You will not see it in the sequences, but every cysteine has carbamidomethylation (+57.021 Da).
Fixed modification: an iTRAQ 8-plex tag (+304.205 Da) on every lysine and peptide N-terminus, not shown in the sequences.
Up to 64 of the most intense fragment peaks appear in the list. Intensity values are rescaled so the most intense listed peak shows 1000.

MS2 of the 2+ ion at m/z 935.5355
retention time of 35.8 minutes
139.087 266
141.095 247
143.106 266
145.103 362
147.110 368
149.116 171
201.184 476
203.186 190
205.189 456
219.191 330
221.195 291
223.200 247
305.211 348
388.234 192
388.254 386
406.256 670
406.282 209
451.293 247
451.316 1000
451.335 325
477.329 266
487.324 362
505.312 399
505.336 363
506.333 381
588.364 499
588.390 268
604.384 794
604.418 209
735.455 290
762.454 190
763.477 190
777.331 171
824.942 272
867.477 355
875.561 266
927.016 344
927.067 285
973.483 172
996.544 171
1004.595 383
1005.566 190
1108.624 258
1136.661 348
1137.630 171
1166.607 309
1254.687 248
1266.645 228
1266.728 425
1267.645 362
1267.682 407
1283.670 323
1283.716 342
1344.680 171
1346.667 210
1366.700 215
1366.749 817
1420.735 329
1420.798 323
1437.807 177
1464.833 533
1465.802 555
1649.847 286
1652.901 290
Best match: TVVTGIEMFHK (confidence 99%)
Modifications: only the fixed ones | Formula: C71[13C]14H140N20[15N]2O22S | Calculated monoisotopic mass: 1869.0644 Da | Precursor mass error: -4.2 ppm | Share of listed intensity explained: 24% | Bond coverage: 8 of 10 | Order not fixed by the main ion series: V3-G5
Peaks accounted for:
139.087 266 = ?
141.095 247 = ?
143.106 266 = ?
145.103 362 = ?
147.110 368 = ?
149.116 171 = ?
201.184 476 = ?
203.186 190 = ?
205.189 456 = ?
219.191 330 = ?
221.195 291 = ?
223.200 247 = ?
305.211 348 = ?
388.234 192 = ?
388.254 386 = ?
406.256 670 = b(1)
406.282 209 = ?
451.293 247 = ?
451.316 1000 = y(1)
451.335 325 = ?
477.329 266 = a(2)
487.324 362 = b(2)-H2O
505.312 399 = ?
505.336 363 = b(2)
506.333 381 = ?
588.364 499 = ?
588.390 268 = y(2)
604.384 794 = ?
604.418 209 = ?
735.455 290 = y(3)
762.454 190 = b(5)
763.477 190 = ?
777.331 171 = ?
824.942 272 = ?
867.477 355 = ?
875.561 266 = b(6)
927.016 344 = precursor-NH3++
927.067 285 = ?
973.483 172 = ?
996.544 171 = ?
1004.595 383 = b(7)
1005.566 190 = ?
1108.624 258 = y(6)
1136.661 348 = ?
1137.630 171 = ?
1166.607 309 = ?
1254.687 248 = ?
1266.645 228 = ?
1266.728 425 = ?
1267.645 362 = ?
1267.682 407 = ?
1283.670 323 = ?
1283.716 342 = ?
1344.680 171 = ?
1346.667 210 = ?
1366.700 215 = ?
1366.749 817 = ?
1420.735 329 = ?
1420.798 323 = ?
1437.807 177 = ?
1464.833 533 = y(10)
1465.802 555 = ?
1649.847 286 = ?
1652.901 290 = ?

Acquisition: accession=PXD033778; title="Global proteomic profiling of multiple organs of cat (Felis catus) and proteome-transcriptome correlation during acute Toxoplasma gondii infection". Taxonomy: Felis catus. The sample: time: 7 days post-infection. The protease used was trypsin. For these measurements the instrument was TripleTOF 5600.